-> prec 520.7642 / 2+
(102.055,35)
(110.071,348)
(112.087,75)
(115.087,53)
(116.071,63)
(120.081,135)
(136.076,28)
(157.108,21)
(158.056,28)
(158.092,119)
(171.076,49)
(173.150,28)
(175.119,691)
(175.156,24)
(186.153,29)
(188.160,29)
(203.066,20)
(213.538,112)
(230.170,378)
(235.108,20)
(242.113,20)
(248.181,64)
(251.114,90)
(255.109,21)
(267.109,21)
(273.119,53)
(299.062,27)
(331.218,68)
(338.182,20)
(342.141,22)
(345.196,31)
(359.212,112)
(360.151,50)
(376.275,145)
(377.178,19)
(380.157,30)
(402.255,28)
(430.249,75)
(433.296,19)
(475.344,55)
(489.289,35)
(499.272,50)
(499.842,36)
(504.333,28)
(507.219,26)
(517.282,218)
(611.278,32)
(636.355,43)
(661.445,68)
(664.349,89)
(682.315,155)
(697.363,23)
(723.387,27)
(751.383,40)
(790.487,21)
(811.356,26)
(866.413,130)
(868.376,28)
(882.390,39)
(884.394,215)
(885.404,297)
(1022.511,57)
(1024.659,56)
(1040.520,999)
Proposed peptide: (+229.16)-EASFSDR
Est. probability: 0.98
PTMs: a TMT 6/10/11-plex tag on the N-terminus
Molecular formula: C41[13C]4H70N11[15N]O16
Monoisotopic mass: 1039.5137 Da
Share of listed intensity explained: 62%
Bond coverage: 6 of 6
Source protein: Matrix-remodeling-associated protein 5 (MXRA5, Q9NR99)
Precursor neutral mass: 1039.514 Da
Identified fragments:
(102.055,35) "imm E"
(110.071,348) "?"
(112.087,75) "imm R-NH3"
(115.087,53) "?"
(116.071,63) "?"
(120.081,135) "imm F"
(136.076,28) "?"
(157.108,21) "y1-H2O+"
(158.056,28) "?"
(158.092,119) "y1-NH3+"
(171.076,49) "?"
(173.150,28) "?"
(175.119,691) "y1+"
(175.156,24) "?"
(186.153,29) "?"
(188.160,29) "?"
(203.066,20) "?"
(213.538,112) "?"
(230.170,378) "cleaved tag"
(235.108,20) "?"
(242.113,20) "?"
(248.181,64) "?"
(251.114,90) "?"
(255.109,21) "?"
(267.109,21) "?"
(273.119,53) "y2-NH3+"
(299.062,27) "?"
(331.218,68) "a1+"
(338.182,20) "?"
(342.141,22) "?"
(345.196,31) "?"
(359.212,112) "b1+"
(360.151,50) "y3-NH3+"
(376.275,145) "?"
(377.178,19) "y3+"
(380.157,30) "?"
(402.255,28) "a2+"
(430.249,75) "b2+"
(433.296,19) "?"
(475.344,55) "?"
(489.289,35) "a3+"
(499.272,50) "b3-H2O+"
(499.842,36) "?"
(504.333,28) "?"
(507.219,26) "y4-NH3+"
(517.282,218) "b3+"
(611.278,32) "y5+"
(636.355,43) "a4+"
(661.445,68) "?"
(664.349,89) "b4+"
(682.315,155) "y6+"
(697.363,23) "?"
(723.387,27) "a5+"
(751.383,40) "b5+"
(790.487,21) "?"
(811.356,26) "?"
(866.413,130) "b6+"
(868.376,28) "?"
(882.390,39) "?"
(884.394,215) "?"
(885.404,297) "?"
(1022.511,57) "?"
(1024.659,56) "?"
(1040.520,999) "p+"

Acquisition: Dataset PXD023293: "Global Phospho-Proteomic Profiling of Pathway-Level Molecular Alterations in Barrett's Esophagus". Source species: Homo sapiens. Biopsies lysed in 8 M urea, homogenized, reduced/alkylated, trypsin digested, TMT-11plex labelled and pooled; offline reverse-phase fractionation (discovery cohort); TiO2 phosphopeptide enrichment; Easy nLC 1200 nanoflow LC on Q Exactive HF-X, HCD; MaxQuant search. Sample details: material: esophageal biopsy; multiplexed: Barrett's esophagus, paired adjacent normal and non-Barrett's control biopsies. The proteins were cleaved with trypsin. MS/MS acquired on Q Exactive HF-X. Fragment peaks have been charge-reduced to 1+ wherever their charge could be determined.